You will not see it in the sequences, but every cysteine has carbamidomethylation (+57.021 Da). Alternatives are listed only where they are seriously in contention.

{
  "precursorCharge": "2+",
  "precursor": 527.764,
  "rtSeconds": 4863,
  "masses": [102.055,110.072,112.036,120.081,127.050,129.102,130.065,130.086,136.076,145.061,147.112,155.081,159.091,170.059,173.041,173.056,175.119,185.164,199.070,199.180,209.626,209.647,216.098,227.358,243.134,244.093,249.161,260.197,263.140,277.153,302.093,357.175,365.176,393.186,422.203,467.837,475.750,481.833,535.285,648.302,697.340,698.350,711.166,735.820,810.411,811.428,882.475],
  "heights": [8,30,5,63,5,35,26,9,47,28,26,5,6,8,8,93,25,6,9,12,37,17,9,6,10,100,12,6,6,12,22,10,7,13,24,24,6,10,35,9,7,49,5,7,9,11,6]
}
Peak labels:
m/z 147.112: y1 +K
m/z 365.176: y2 +W[+31.9898]
m/z 422.203: y3 +G
m/z 535.285: y4 +L
m/z 698.350: y5 +Y
m/z 811.428: y6 +L
m/z 882.475: y7 +A
m/z 173.056: b2 +DG
m/z 244.093: b3 +A
m/z 357.175: b4 +L
m/z 129.102: y1-18
m/z 130.086: y1-17
m/z 145.061: a2
m/z 216.098: a3
m/z 249.161: internal LY-28
m/z 277.153: internal LY
m/z 136.076: immonium Y
m/z 159.091: immonium W
Best match: DGALYLGW[+31.9898]K [0.90]
Matched intensity: 56%
Backbone bonds with an ion: 7 of 8
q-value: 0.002

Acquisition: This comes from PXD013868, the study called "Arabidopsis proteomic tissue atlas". Sample organism: Arabidopsis thaliana. Recorded for this sample: strain: Columbia-0; genotype: wild type. Digestion: trypsin. The instrument in this experiment was Q Exactive HF; ions were fragmented by HCD.